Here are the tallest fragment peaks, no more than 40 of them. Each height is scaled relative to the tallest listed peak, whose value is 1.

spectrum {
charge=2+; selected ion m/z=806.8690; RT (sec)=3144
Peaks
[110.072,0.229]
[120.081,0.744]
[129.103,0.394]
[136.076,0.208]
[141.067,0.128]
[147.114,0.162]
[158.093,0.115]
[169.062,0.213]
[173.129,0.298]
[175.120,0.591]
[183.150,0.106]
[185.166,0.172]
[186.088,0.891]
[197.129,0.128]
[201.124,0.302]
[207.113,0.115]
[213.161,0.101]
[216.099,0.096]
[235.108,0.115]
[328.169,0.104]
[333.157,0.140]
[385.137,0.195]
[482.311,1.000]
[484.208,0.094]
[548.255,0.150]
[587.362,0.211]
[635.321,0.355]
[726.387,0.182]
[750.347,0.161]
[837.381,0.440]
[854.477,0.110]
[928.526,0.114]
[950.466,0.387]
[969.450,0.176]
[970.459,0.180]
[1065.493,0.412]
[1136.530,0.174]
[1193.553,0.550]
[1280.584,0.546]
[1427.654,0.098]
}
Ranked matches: {"ANFSGADLSDTLMDR": "99%"}
Monoisotopic mass: 1611.7199 Da | Mass error: +2.2 ppm | Bonds covered: 10 of 14 | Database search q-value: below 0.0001
What each peak is: 120.081 imm F | 158.093 a2 | 169.062 b2-17 | 173.129 internal LS-28 | 175.120 y1 | 186.088 b2 | 201.124 internal LS | 207.113 internal FS-28 | 216.099 internal SGA | 235.108 internal FS | 333.157 b3 | 635.321 y5 | 750.347 y6 | 837.381 y7 | 950.466 y8 | 1065.493 y9 | 1136.530 y10 | 1193.553 y11 | 1280.584 y12 | 1427.654 y13

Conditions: Proteolysis was carried out with trypsin. Method used for fragmentation: HCD.